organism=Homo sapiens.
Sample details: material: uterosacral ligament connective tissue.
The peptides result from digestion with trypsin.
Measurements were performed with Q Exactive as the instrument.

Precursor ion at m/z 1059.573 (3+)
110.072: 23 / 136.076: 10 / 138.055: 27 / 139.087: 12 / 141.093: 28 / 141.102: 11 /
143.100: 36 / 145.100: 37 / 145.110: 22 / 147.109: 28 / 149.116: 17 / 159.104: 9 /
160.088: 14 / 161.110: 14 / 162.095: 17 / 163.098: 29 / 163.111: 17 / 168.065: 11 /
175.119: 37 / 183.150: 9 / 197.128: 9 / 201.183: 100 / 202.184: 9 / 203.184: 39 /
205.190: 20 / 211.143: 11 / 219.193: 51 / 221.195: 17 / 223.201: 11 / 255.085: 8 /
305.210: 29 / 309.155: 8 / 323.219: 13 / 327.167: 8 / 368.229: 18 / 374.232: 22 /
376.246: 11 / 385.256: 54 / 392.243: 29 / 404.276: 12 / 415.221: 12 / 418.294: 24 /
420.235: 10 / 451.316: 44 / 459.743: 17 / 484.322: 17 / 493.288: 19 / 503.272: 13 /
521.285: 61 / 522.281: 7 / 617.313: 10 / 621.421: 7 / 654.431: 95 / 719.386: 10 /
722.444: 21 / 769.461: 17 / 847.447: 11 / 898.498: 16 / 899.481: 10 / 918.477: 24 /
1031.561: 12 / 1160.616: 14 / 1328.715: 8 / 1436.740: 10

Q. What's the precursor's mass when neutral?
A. Using (m/z − 1.00728) × 3, the mass is 3175.697 Da.

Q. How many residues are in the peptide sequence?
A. 23 residues long.

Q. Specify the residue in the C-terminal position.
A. Arginine, written R.

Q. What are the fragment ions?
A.
175.119 y1
385.256 y3
484.322 y4
654.431 y6
769.461 y7
898.498 y8
722.444 y10++
1328.715 y21++
392.243 b1
521.285 b2
719.386 b4
847.447 b5
918.477 b6
1031.561 b7
1160.616 b8
368.229 y3-NH3
503.272 b2-H2O
1436.740 b21-NH3++
493.288 a2
309.155 internal PTQ-H2O
327.167 internal PTQ
305.210 intact tag

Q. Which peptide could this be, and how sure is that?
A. (itraq8)-SEPTQALELTEDDIK(itraq8)EDGIVPLR, 0.99

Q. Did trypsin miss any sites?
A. Missed sites: 1, after K15.

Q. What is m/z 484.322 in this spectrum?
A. Identity of m/z 484.322: y4 - the last 4 residues (VPLR), charge 1+.